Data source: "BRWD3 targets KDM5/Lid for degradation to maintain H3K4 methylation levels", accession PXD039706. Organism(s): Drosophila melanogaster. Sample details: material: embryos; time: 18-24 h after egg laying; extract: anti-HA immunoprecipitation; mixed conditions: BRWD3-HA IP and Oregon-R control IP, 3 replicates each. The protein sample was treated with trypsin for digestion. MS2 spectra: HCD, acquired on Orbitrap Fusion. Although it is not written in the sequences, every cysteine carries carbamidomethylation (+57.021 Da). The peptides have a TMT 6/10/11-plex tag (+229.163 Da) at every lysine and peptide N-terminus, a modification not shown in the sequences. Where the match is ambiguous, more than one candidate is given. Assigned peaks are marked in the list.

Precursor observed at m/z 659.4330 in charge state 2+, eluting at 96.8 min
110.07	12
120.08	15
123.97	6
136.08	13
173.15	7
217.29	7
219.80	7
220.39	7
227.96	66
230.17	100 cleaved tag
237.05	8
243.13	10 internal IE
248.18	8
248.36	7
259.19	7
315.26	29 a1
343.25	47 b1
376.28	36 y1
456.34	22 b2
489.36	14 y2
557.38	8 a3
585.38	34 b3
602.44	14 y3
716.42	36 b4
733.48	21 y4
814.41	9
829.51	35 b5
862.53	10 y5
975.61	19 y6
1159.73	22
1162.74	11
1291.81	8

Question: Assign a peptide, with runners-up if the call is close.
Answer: LIEMLLK - firm

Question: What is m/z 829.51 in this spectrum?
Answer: Identity of m/z 829.51: b5 - the first 5 residues (LIEML), charge 1+.

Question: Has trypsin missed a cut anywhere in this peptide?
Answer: It has none.

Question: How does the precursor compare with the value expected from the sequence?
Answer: +0.5 ppm, based on a calculated m/z of 659.4326.